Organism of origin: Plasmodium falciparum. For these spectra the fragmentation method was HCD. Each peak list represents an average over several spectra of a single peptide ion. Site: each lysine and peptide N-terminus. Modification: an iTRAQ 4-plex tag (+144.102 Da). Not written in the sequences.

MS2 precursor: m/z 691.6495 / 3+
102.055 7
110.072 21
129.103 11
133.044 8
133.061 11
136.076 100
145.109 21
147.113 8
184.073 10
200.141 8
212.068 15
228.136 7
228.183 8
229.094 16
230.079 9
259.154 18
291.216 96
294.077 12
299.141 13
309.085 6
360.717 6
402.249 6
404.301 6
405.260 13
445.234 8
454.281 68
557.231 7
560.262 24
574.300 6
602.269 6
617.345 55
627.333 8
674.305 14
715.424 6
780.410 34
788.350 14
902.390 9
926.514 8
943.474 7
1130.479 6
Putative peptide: NWDNNNNNYYYYK [firm, 99%]
Modifications: only the fixed ones
Elemental formula: C89[13C]6H125N23[15N]2O28
Matched intensity: 70%
Stretches of unproven order: none
What each peak is:
* 291.22 = y1
* 454.28 = y2
* 617.35 = y3
* 780.41 = y4
* 943.47 = y5
* 259.15 = b1
* 445.23 = b2
* 560.26 = b3
* 674.31 = b4
* 788.35 = b5
* 902.39 = b6
* 1130.48 = b8
* 229.09 = int(NN)
* 230.08 = int(DN)
* 136.08 = immonium Y
* 145.11 = whole tag